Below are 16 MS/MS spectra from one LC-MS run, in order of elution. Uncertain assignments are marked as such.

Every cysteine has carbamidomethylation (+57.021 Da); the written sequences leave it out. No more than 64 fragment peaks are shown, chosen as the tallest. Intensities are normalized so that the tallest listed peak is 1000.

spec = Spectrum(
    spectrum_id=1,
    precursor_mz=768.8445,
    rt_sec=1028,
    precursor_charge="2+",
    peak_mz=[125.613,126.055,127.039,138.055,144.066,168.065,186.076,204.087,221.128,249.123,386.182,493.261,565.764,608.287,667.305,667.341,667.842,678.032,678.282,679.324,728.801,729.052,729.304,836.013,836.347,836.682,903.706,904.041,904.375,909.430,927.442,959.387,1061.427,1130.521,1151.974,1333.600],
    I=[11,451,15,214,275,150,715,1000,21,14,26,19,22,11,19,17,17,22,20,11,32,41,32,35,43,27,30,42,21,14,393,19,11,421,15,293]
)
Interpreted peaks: no assignments
Peptide call: none found

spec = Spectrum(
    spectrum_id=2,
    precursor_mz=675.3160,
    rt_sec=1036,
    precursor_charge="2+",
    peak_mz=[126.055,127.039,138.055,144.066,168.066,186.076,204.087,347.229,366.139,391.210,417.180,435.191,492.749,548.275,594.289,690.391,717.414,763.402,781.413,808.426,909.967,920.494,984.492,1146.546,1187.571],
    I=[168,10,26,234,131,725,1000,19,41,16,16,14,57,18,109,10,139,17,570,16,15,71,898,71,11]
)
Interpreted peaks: no assignments
Peptide call: unknown

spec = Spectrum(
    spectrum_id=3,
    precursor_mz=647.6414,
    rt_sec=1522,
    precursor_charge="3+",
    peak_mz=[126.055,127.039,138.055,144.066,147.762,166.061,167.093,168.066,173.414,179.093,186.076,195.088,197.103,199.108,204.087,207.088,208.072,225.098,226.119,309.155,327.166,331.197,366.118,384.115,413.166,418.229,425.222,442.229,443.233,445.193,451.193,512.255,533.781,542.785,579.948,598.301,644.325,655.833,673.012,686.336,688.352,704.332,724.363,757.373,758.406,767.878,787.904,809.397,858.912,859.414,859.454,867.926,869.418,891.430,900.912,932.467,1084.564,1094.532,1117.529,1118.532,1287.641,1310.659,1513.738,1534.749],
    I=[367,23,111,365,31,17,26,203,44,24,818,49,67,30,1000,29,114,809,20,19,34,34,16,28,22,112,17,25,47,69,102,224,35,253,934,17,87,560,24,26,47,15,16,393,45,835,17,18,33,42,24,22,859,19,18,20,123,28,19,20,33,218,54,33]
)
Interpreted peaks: 331.197 = y3 +PSK; 418.229 = y4 +S; 758.406 = y7 +PKD; 859.454 = y8 +T; 1084.564 = y10 +PQ; 542.785 = y10^2+; 1310.659 = y12 +PE; 655.833 = y12^2+; 724.363 = y13^2+ +H; 225.098 = b2 +SH; 451.193 = b4 +PE; 1117.529 = b10; 644.325 = y6-NH3; 533.781 = y10-H2O^2+; 598.301 = y11-H2O^2+; 207.088 = b2-H2O; 197.103 = a2; 138.055 = oxonium HexNAc fragment; 144.066 = oxonium HexNAc fragment; 168.066 = oxonium HexNAc-2H2O; 186.076 = oxonium HexNAc-H2O; 204.087 = oxonium HexNAc; 512.255 = Y0^3+; 579.948 = Y1^3+; 767.878 = Y0^2+; 869.418 = Y1^2+; 1534.749 = Y0; 199.108 = int(TP); 226.119 = int(PQ); 309.155 = int(PQT-H2O); 327.166 = int(PQT); 442.229 = int(TPKD); 1118.532 = b10 M+1
Peptide call: SHPEPQTPKDSPSK + O-linked sugar of composition HexNAc2 (+406.159 Da) (site open)
Estimated confidence: 90%
Also possible: none

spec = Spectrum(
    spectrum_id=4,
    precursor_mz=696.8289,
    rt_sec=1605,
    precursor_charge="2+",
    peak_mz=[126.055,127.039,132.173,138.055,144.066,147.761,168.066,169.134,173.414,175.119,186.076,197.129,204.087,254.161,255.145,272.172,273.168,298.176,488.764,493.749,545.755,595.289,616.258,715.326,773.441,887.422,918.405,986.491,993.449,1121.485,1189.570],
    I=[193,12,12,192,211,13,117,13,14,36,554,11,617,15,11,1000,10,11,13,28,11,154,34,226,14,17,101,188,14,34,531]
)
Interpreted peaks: 175.119 = y1 +R; 272.172 = y2 +P; 887.422 = y9; 197.129 = b2 +VP; 298.176 = b3 +T; 715.326 = b8; 254.161 = y2-H2O; 255.145 = y2-NH3; 169.134 = a2; 138.055 = oxonium HexNAc fragment; 144.066 = oxonium HexNAc fragment; 168.066 = oxonium HexNAc-2H2O; 186.076 = oxonium HexNAc-H2O; 204.087 = oxonium HexNAc; 493.749 = Y0^2+; 595.289 = Y1^2+; 986.491 = Y0; 1189.570 = Y1
Peptide call: VPTSGTGDPR with O-linked sugar of composition HexNAc2 (+406.159 Da); the site is not settled
Estimated confidence: 90%
Also possible: none

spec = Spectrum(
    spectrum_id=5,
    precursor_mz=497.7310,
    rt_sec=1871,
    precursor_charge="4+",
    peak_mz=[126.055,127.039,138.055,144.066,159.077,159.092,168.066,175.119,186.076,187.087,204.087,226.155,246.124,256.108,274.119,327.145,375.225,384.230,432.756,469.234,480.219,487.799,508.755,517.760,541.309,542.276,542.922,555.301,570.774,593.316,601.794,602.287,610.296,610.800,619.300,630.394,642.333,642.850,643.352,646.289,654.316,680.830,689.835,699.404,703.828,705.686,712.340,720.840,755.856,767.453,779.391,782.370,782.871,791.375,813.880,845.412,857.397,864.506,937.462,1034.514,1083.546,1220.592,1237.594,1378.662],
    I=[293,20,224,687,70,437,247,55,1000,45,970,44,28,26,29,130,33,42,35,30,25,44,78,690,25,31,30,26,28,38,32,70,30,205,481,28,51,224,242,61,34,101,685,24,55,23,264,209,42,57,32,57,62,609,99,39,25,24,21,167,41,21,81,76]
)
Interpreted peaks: 175.119 = y1 +R; 555.301 = y5; 642.333 = y6 +S; 779.391 = y7 +H; 937.462 = y9 +GT; 469.234 = y9^2+; 1034.514 = y10 +P; 517.760 = y10^2+; 1220.592 = y11 +W; 610.800 = y11^2+; 654.316 = y12^2+ +S; 159.077 = b2 +AS; 508.755 = y10-H2O^2+; 601.794 = y11-H2O^2+; 602.287 = y11-NH3^2+; 327.145 = b3-H2O; 138.055 = oxonium HexNAc fragment; 144.066 = oxonium HexNAc fragment; 168.066 = oxonium HexNAc-2H2O; 186.076 = oxonium HexNAc-H2O; 204.087 = oxonium HexNAc; 689.835 = Y0^2+; 791.375 = Y1^2+; 1378.662 = Y0; 246.124 = int(SW-CO); 256.108 = int(SW-H2O); 274.119 = int(SW); 480.219 = int(PGTHS); 159.092 = imm. W
Peptide call: ASWPGTHSAATHR with O-linked sugar of composition HexNAc3 (+609.238 Da); the site is not settled
Estimated confidence: 90%
Also possible: none

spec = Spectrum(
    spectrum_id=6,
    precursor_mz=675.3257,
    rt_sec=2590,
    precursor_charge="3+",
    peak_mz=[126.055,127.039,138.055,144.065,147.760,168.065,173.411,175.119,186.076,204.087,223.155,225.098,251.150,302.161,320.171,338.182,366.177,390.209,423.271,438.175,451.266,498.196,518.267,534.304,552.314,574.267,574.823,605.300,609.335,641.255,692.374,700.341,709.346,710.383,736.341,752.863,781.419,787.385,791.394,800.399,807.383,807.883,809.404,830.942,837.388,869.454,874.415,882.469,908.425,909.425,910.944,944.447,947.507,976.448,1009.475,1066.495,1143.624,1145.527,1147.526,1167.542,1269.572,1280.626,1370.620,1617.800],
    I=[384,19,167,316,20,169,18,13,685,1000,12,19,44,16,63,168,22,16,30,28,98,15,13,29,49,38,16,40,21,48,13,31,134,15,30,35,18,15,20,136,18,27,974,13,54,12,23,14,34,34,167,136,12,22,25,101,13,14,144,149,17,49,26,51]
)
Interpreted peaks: 175.119 = y1 +R; 390.209 = y3 +TN; 518.267 = y4 +Q; 605.300 = y5 +S; 736.341 = y6 +M; 837.388 = y7 +T; 908.425 = y8 +A; 1009.475 = y9 +T; 1066.495 = y10 +G; 1167.542 = y11 +T; 1280.626 = y12 +L; 709.346 = y13^2+ +H; 752.863 = y14^2+ +S; 338.182 = b3 +ISH; 451.266 = b4 +L; 552.314 = b5 +T; 609.335 = b6 +G; 710.383 = b7 +T; 781.419 = b8 +A; 882.469 = b9 +T; 700.341 = y13-H2O^2+; 320.171 = b3-H2O; 534.304 = b5-H2O; 692.374 = b7-H2O; 423.271 = a4; 138.055 = oxonium HexNAc fragment; 144.065 = oxonium HexNAc fragment; 168.065 = oxonium HexNAc-2H2O; 186.076 = oxonium HexNAc-H2O; 204.087 = oxonium HexNAc; 809.404 = Y0^2+; 910.944 = Y1^2+; 1617.800 = Y0; 223.155 = int(HL-CO); 225.098 = int(SH); 251.150 = int(HL); 909.425 = y8 M+1
Peptide call: ISHLTGTATMSQTNR, carrying O-linked sugar of composition HexNAc2 (+406.159 Da) at an undetermined site
Estimated confidence: 90%
Also possible: none

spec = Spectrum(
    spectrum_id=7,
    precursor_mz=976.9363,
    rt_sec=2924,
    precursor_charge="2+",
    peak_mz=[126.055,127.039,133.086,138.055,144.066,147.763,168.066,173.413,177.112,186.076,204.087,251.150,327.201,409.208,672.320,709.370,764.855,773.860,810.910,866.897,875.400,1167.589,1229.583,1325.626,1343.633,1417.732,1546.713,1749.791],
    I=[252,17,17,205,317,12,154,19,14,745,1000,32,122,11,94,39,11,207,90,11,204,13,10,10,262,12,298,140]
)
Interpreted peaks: no assignments
Peptide call: no reliable match

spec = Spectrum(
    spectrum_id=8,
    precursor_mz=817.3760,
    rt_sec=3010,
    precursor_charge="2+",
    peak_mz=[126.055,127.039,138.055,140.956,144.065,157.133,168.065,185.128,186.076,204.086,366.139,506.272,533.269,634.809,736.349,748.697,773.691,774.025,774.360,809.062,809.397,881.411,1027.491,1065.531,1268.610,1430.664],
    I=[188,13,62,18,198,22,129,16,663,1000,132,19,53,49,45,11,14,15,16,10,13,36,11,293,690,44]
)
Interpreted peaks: no assignments
Peptide call: no reliable match

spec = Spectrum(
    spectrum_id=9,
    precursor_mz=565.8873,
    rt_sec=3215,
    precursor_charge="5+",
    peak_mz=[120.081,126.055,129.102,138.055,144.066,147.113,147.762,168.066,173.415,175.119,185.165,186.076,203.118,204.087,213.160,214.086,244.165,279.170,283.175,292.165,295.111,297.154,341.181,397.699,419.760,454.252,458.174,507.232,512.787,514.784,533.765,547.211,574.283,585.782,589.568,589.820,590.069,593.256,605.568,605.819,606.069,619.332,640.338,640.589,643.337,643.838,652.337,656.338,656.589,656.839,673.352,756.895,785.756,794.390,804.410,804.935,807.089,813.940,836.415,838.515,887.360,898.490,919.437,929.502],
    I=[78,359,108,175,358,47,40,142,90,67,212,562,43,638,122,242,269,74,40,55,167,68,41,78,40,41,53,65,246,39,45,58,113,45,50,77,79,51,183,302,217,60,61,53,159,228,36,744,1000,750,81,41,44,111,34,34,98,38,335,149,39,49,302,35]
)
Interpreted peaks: no assignments
Peptide call: no peptide assigned

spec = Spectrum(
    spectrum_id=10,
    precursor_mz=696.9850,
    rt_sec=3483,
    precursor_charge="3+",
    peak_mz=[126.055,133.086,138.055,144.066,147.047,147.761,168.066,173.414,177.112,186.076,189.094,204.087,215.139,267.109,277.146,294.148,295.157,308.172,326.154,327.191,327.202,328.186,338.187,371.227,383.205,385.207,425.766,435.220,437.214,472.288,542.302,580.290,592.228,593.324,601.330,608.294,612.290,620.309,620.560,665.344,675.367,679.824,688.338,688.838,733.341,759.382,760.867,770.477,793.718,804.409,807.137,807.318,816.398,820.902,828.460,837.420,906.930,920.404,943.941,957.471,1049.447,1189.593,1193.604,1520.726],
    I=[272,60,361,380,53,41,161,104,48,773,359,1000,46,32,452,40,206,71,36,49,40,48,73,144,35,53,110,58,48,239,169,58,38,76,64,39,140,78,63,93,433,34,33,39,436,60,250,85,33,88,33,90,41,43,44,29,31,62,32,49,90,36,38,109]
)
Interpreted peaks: 472.288 = y4; 601.330 = y5 +E; 828.460 = y7 +NL; 215.139 = b2 +IT; 592.228 = b5 +DM(ox)D; 807.318 = b7 +TN; 920.404 = b8 +L; 1049.447 = b9 +E; 138.055 = oxonium HexNAc fragment; 144.066 = oxonium HexNAc fragment; 168.066 = oxonium HexNAc-2H2O; 186.076 = oxonium HexNAc-H2O; 204.087 = oxonium HexNAc; 760.867 = Y0^2+; 1520.726 = Y0
Peptide call: ITDM(ox)DTNLEPVTR and O-linked sugar of composition HexNAc2Hex1 (+568.212 Da), position not fixed by the fragments
Estimated confidence: 90%
Also possible: none

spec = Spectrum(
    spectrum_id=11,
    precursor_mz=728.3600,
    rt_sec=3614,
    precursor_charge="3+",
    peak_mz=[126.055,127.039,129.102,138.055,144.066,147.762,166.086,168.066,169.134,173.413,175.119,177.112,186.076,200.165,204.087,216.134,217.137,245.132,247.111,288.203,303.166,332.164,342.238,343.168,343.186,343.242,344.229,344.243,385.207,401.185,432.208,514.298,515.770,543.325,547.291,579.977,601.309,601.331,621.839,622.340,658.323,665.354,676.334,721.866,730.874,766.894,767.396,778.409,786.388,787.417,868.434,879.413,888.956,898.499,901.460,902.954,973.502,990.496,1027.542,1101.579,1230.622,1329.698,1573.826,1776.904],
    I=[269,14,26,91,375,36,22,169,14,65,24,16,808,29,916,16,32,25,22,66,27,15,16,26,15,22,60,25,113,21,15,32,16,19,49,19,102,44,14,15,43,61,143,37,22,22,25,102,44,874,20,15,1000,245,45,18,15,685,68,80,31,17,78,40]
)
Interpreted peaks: 175.119 = y1 +R; 288.203 = y2 +I; 514.298 = y4 +PE; 601.331 = y5 +S; 898.499 = y8 +PSI; 1027.542 = y9 +E; 621.839 = y11^2+ +SK; 1329.698 = y12 +S; 665.354 = y12^2+; 730.874 = y13^2+ +M; 245.132 = b2 +IM; 332.164 = b3 +S; 547.291 = b5 +SK; 676.334 = b6 +E; 973.502 = b9 +PSI; 721.866 = y13-H2O^2+; 401.185 = b4-H2O; 658.323 = b6-H2O; 217.137 = a2; 138.055 = oxonium HexNAc fragment; 144.066 = oxonium HexNAc fragment; 168.066 = oxonium HexNAc-2H2O; 186.076 = oxonium HexNAc-H2O; 204.087 = oxonium HexNAc; 787.417 = Y0^2+; 888.956 = Y1^2+; 1573.826 = Y0; 1776.904 = Y1; 216.134 = int(SK); 303.166 = int(SSK); 385.207 = int(PSIS); 432.208 = int(SSKE); 622.340 = y11^2+ M+1
Peptide call: IMSSKEPSISPEIR with O-linked sugar of composition HexNAc3 (+609.238 Da); the site is not settled
Estimated confidence: 90%
Also possible: none

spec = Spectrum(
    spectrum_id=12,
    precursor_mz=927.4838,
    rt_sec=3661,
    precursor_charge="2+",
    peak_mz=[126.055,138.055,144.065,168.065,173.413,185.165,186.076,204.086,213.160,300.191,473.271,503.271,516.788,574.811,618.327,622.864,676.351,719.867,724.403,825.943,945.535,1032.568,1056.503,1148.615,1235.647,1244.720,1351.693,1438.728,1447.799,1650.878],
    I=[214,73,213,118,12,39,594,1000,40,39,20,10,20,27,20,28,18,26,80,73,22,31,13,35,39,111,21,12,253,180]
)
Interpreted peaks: no assignments
Peptide call: no confident match

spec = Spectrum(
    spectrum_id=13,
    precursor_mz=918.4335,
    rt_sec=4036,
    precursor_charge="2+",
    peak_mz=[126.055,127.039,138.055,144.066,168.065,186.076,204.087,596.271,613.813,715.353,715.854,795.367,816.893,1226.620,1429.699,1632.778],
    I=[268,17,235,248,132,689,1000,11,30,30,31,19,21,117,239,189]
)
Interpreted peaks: no assignments
Peptide call: no confident match

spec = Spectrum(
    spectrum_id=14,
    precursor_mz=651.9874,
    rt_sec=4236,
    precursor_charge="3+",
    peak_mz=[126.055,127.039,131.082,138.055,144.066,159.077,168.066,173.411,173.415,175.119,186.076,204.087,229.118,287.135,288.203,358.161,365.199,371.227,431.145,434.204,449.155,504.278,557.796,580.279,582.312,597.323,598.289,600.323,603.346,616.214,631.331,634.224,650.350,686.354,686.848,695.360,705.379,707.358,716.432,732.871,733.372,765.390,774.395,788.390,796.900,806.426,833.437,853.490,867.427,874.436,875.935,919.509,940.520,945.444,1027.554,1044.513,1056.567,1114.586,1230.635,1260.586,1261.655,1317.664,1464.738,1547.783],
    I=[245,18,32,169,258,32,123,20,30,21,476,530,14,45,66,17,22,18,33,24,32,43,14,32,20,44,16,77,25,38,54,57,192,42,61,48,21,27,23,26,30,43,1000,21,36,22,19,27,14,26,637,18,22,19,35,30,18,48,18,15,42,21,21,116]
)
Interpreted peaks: 175.119 = y1 +R; 288.203 = y2 +L; 504.278 = y4 +SE; 603.346 = y5 +V; 716.432 = y6 +L; 853.490 = y7 +H; 940.520 = y8 +S; 1027.554 = y9 +S; 1114.586 = y10 +S; 557.796 = y10^2+; 1261.655 = y11 +F; 631.331 = y11^2+; 695.360 = y12^2+ +Q; 159.077 = b2 +SA; 287.135 = b3 +Q; 434.204 = b4 +F; 945.444 = b9; 1044.513 = b10 +V; 1260.586 = b12 +SE; 686.354 = y12-H2O^2+; 686.848 = y12-NH3^2+; 131.082 = a2; 138.055 = oxonium HexNAc fragment; 144.066 = oxonium HexNAc fragment; 168.066 = oxonium HexNAc-2H2O; 186.076 = oxonium HexNAc-H2O; 204.087 = oxonium HexNAc; 774.395 = Y0^2+; 875.935 = Y1^2+; 1547.783 = Y0
Peptide call: SAQFSSSHLVSELR and O-linked sugar of composition HexNAc2 (+406.159 Da), position not fixed by the fragments
Estimated confidence: 90%
Also possible: none

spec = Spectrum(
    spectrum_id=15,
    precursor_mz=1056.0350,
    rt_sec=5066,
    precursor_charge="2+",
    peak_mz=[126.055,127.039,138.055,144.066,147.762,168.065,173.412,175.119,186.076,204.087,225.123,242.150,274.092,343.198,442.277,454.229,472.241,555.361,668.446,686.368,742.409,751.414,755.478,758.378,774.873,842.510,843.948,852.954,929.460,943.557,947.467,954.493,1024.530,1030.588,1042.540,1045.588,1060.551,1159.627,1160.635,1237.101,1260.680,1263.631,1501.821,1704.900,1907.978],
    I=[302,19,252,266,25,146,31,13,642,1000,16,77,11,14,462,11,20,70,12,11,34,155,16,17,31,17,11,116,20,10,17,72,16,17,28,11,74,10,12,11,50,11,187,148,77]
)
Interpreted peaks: 175.119 = y1 +R; 442.277 = y4 +PGL; 555.361 = y5 +I; 668.446 = y6 +L; 755.478 = y7 +S; 842.510 = y8 +S; 943.557 = y9 +T; 1030.588 = y10 +S; 1159.627 = y11 +E; 1260.680 = y12 +T; 242.150 = b2 +IQ; 343.198 = b3 +T; 472.241 = b4 +E; 947.467 = b9; 1060.551 = b10 +I; 225.123 = b2-NH3; 454.229 = b4-H2O; 929.460 = b9-H2O; 1042.540 = b10-H2O; 138.055 = oxonium HexNAc fragment; 144.066 = oxonium HexNAc fragment; 168.065 = oxonium HexNAc-2H2O; 186.076 = oxonium HexNAc-H2O; 204.087 = oxonium HexNAc; 751.414 = Y0^2+; 852.954 = Y1^2+; 1501.821 = Y0; 1704.900 = Y1; 1160.635 = y11 M+1
Peptide call: IQTESTSSLIPGLR, carrying O-linked sugar of composition HexNAc3 (+609.238 Da) at an undetermined site
Estimated confidence: 90%
Also possible: none

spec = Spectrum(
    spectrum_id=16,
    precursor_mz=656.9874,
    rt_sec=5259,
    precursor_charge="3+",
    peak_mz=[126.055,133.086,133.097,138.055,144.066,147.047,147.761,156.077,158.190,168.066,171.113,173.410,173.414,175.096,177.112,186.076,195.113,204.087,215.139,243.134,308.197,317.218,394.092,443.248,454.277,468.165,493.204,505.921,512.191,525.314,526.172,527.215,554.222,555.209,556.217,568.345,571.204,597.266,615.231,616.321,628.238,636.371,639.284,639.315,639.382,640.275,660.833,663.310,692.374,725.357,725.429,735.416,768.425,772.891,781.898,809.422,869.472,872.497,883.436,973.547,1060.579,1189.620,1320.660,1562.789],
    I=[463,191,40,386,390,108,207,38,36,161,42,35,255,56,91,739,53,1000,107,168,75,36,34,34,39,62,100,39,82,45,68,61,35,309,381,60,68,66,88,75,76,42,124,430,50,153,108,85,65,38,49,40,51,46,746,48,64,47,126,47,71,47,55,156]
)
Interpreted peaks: 317.218 = y3 +GLK; 454.277 = y4 +H; 525.314 = y5 +A; 725.429 = y7 +SL; 872.497 = y8 +F; 973.547 = y9 +T; 1060.579 = y10 +S; 1189.620 = y11 +E; 1320.660 = y12 +M; 660.833 = y12^2+; 725.357 = y13^2+ +E; 243.134 = b2 +IE; 215.139 = a2; 138.055 = oxonium HexNAc fragment; 144.066 = oxonium HexNAc fragment; 168.066 = oxonium HexNAc-2H2O; 186.076 = oxonium HexNAc-H2O; 204.087 = oxonium HexNAc; 781.898 = Y0^2+; 883.436 = Y1^2+; 1562.789 = Y0; 171.113 = int(GL)
Peptide call: IEMESTFSLAHGLK plus O-linked sugar of composition HexNAc2 (+406.159 Da), site not determined
Estimated confidence: 90%
Also possible: none

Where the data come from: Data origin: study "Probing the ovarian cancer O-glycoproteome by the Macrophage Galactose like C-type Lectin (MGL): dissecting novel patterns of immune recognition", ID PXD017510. The sample material stems from Homo sapiens. The study probes the ovarian cancer O-glycoproteome for Tn-carrying glycopeptides that bind the dendritic cell lectin MGL, using lectin weak affinity chromatography with MGL or VVA on glycoengineered ovarian cancer cells (COSMC knockout SimpleCells) and tumor tissues. These runs are VVA-enriched glycopeptides from total cell lysate or secretome of two ovarian cancer cell lines. Sample conditions: strain: OVCAR-3; material: total cell lysate; genotype: COSMC knockout (SimpleCell); medium: RPMI 1640 with 10% fetal calf serum; health: ovarian cancer; extract: VVA lectin weak affinity chromatography Tn-glycopeptide enrichment. The sample was digested using trypsin. Fragment spectra were generated by HCD and measured on Orbitrap Fusion.